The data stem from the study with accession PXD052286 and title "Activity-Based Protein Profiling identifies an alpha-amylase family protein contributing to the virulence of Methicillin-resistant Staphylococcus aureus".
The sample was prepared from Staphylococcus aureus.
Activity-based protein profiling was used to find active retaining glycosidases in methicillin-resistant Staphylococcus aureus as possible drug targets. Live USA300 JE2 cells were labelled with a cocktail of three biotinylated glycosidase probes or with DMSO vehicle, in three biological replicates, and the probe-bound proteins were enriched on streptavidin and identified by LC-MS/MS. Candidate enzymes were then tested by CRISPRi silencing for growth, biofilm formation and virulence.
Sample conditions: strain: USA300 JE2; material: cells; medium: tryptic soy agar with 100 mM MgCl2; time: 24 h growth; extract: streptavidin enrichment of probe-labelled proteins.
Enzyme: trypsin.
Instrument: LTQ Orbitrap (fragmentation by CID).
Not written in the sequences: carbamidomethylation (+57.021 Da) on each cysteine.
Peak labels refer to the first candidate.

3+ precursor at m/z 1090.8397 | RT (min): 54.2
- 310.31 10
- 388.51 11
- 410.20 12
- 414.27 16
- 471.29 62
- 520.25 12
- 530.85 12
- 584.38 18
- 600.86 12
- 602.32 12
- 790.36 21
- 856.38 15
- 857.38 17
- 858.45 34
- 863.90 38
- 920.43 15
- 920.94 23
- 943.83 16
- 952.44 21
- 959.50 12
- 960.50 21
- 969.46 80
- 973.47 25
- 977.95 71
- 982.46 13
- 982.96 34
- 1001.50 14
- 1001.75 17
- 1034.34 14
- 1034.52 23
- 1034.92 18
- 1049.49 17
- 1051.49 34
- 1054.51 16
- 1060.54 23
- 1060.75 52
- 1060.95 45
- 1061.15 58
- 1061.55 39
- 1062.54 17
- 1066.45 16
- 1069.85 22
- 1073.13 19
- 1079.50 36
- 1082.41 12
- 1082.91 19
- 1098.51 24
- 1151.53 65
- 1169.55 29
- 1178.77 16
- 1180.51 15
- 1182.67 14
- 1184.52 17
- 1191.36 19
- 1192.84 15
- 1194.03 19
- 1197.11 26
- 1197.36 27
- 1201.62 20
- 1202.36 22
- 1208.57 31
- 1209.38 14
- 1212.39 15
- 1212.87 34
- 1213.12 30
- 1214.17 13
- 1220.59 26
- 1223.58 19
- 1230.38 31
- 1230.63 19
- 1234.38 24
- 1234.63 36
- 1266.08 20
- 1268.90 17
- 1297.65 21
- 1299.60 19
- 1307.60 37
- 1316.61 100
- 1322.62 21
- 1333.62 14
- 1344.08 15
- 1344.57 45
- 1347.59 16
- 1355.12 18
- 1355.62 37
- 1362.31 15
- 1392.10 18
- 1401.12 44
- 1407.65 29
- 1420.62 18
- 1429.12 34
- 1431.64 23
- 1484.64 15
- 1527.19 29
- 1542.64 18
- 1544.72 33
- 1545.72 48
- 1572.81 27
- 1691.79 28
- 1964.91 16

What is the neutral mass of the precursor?
The expression (m/z − 1.00728) × 3 evaluates to 3269.497 Da.

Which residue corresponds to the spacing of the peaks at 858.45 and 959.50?
The interval measures 101.05 and matches threonine (T), residue mass 101.05.

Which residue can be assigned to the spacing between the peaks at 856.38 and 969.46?
The spacing of 113.08 matches leucine or isoleucine (L/I), whose residue mass is 113.08.

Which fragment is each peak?
y4 414.27 | y5 471.29 | y6 584.38 | y8 858.45 | y9 959.50 | y10 1060.54 | y11 1220.59 | y12 1307.60 | y15++ 790.36 | y16++ 863.90 | y17++ 920.43 | y18++ 977.95 | y19++ 1051.49 | y21++ 1151.53 | b8 856.38 | b9 969.46 | b10 1098.51 | b11 1169.55 | b12 1316.61 | b13 1431.64 | b14 1544.72 | b15 1691.79 | b9-NH3 952.44 | b12-NH3 1299.60 | y17++ isotope 920.94 | b14 isotope 1545.72

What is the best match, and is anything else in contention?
{"GVNDNQLDIEAFDIFSNASCTTNCIGPVAK": "99%"}

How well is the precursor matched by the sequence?
Compared with the calculated m/z (1090.8396), the error amounts to +0.1 ppm.